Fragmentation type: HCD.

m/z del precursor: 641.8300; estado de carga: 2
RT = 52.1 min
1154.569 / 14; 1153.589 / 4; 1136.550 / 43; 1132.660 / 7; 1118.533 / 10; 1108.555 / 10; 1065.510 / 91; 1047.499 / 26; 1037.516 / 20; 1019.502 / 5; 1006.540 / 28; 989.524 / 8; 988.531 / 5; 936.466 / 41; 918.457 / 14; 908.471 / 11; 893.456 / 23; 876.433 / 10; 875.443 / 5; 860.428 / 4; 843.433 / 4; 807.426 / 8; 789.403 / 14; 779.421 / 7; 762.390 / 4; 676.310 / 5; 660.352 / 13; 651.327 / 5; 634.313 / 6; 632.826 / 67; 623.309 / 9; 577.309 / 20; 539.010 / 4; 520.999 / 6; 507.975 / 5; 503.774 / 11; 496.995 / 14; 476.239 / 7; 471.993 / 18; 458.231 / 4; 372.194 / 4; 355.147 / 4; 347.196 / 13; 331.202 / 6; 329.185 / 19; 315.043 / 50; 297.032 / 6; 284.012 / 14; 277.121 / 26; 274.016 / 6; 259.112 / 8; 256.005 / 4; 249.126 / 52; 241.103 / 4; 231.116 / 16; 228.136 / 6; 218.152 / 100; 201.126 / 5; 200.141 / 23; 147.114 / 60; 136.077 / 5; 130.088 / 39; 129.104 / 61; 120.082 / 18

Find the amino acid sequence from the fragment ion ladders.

In neutral form, the 2+ precursor at m/z 641.8300 has a mass of 1281.645 Da.

The y ions, taken from the C-terminus, build up from water plus a proton (19.018):
y1 147.114: +128.096 = K
y2 218.152: +71.038 = A
y3 347.196: +129.044 = E
y4 476.239: +129.043 = E
y5 623.309: +147.070 = F
y7 893.456: +270.147 = possibly N + R (order not shown)
y8 1006.540: +113.084 = L/I
Last y ion to MH+: 276.11 = possibly E + F (order not shown)

b-ion ladder, read starting at the N-terminus, from a single proton (1.007):
b2 277.121: +276.114 = possibly E + F (order not shown)
b? 660.352: +383.231 = an unresolved gap
b? 807.426: +147.074 = F
b? 936.466: +129.040 = E
b? 1065.510: +129.044 = E
b? 1136.550: +71.040 = A
From the last b ion to the whole peptide (MH+, less water): 128.09 = K

So far the sequence reads {276.114}L{270.147}FEEAK, with masses in place of the unread parts. L = Leu or Ile.

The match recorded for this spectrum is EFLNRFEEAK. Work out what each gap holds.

The gap of 276.114 is EF, calculated 276.111.
The gap of 270.147 is NR, calculated 270.144.
Whole peptide: calculated 1281.635 Da, measured 1281.645.

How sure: near certain
Assigned peaks: 218.152 (y2+); 1065.510 (b8+); 632.826 (precursor-H2O++); 129.104 (y1-H2O+); 147.114 (y1+); 249.126 (a2+); 1136.550 (b9+); 936.466 (b7+); 130.088 (y1-NH3+); 1006.540 (y8+); 1047.499 (b8-H2O+); 277.121 (b2+); 200.141 (y2-H2O+); 893.456 (y7+); 1037.516 (a8+); 577.309 (y9++); 329.185 (y3-H2O+); 120.082 (F immonium); 918.457 (b7-H2O+); 347.196 (y3+); 660.352 (b5+); 908.471 (a7+); 503.774 (y8++); 1118.533 (b9-H2O+); 1108.555 (a9+); 876.433 (y7-NH3+); 623.309 (y5+); 807.426 (b6+); 259.112 (b2-H2O+); 476.239 (y4+); 228.136 (internal-LN); 201.126 (y2-NH3+); 988.531 (y8-H2O+); 875.443 (y7-H2O+); 762.390 (y6-NH3+); 458.231 (y4-H2O+); 372.194 (b3-H2O+)